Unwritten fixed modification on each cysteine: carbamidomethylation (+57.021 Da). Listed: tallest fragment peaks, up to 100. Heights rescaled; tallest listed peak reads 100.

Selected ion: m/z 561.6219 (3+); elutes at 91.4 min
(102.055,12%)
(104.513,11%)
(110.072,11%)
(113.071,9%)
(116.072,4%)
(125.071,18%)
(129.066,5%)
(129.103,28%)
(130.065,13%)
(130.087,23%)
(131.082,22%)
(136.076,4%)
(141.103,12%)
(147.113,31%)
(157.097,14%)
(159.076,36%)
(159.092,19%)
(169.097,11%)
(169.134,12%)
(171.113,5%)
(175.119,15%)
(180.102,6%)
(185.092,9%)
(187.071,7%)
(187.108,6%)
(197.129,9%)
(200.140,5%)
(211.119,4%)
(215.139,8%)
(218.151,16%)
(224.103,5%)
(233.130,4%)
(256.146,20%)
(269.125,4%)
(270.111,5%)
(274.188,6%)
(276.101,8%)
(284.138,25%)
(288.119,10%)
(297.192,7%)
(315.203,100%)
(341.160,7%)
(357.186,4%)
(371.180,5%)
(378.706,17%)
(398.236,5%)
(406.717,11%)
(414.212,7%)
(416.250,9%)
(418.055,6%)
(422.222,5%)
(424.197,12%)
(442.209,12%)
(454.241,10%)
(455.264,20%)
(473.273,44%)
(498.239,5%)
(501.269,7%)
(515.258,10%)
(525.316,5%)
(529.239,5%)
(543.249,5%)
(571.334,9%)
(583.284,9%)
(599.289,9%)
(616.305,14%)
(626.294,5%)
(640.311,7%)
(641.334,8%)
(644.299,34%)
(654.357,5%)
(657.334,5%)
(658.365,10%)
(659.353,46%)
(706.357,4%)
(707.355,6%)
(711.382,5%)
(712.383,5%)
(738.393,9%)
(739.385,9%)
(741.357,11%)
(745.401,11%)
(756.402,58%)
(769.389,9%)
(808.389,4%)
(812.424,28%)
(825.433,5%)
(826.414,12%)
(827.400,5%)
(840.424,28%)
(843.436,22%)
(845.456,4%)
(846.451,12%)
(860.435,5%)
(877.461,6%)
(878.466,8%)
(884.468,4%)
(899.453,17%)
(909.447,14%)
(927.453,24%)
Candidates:
1) TGEAREPVSPWGTPAK, probability 0.99
PTMs: none
Elemental formula: C74H115N21O24
Precursor mass error: +0.9 ppm
Cleavages seen: 13 of 15
Protein: Large ribosomal subunit protein uL2 (rplB, Q7WRC2)
Residues: 239-254
Fragment ions:
ion	m/z
immonium E	102.055
y1-H2O	129.103
y1-NH3	130.087
a2	131.082
int. PA-CO	141.103
y1	147.113
int. SP-CO	157.097
b2	159.076
immonium W	159.092
int. PA	169.097
int. PV-CO	169.134
int. SP	185.092
int. GE	187.071
int. VS	187.108
int. PV	197.129
y2-H2O	200.140
y2	218.151
int. PW-CO	256.146
b3-H2O	270.111
int. PW	284.138
b3	288.119
y3-H2O	297.192
y3	315.203
int. PWG	341.160
int. EAR	357.186
b7^2+	371.180
y7^2+	378.706
y4-H2O	398.236
int. GEAR	414.212
y4	416.250
y8^2+	422.222
int. PWGT	442.209
int. AREP	454.241
y5-H2O	455.264
y5	473.273
b5	515.258
a6	616.305
b6-H2O	626.294
b6	644.299
y6	659.353
y7-H2O	738.393
y7-NH3	739.385
b7	741.357
y7	756.402
a8	812.424
y8-H2O	825.433
y8-NH3	826.414
b8	840.424
y8	843.436
a9	899.453
b9-H2O	909.447
b9	927.453

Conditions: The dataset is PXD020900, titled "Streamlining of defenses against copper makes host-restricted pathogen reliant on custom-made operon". Sample from Bordetella bronchiseptica. French press lysis; ultracentrifugation into soluble and insoluble fractions; short SDS-PAGE stacking, one gel slice per sample, in-gel trypsin digestion; nanoLC C18 500 mm, 170 min gradient; Q Exactive HCD top-15 DDA. Conditions of this sample: material: cells; medium: Stainer-Scholte medium. Digestion: trypsin. Instrument used: Q Exactive.